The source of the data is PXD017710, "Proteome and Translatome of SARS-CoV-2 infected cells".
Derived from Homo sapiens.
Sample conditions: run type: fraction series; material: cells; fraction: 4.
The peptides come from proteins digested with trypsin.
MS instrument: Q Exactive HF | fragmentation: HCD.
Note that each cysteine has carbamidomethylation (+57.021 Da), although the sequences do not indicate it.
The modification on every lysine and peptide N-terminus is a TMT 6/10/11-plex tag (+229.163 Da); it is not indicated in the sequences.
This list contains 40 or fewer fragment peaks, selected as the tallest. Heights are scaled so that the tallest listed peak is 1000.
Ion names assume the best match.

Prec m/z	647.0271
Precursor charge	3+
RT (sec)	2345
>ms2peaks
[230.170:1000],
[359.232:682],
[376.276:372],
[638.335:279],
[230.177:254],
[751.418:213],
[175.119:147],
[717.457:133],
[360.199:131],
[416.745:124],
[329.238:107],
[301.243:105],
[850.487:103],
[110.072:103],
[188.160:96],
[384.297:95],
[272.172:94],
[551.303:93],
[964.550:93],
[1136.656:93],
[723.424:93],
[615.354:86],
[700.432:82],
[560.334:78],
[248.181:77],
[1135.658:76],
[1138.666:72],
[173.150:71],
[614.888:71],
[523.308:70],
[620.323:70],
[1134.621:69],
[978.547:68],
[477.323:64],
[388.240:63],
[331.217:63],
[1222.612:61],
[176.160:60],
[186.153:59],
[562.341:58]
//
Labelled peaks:
376.276 y1 +K
717.457 y4 +GQR
359.232 y4(2+)
416.745 y5(2+) +N[+0.9840]
331.217 b1 +T
388.240 b2 +G
551.303 b3 +Y
638.335 b4 +S
751.418 b5 +L
850.487 b6 +V
978.547 b7 +Q
1222.612 b9 +EN[+0.9840]
700.432 y4-17
620.323 b4-18
523.308 a3
723.424 a5
230.170 tag ion
Ranking:
1. TGYSLVQEN[+0.9840]GQRK 99%
Modifications: deamidation on N9 | Calculated mass: 1938.0576 Da | Cleavages seen: 10 of 12 | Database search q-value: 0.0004 | Source protein: APOBEC1 complementation factor (A1CF, Q9NQ94) | Order not shown by the fragments: G10-R12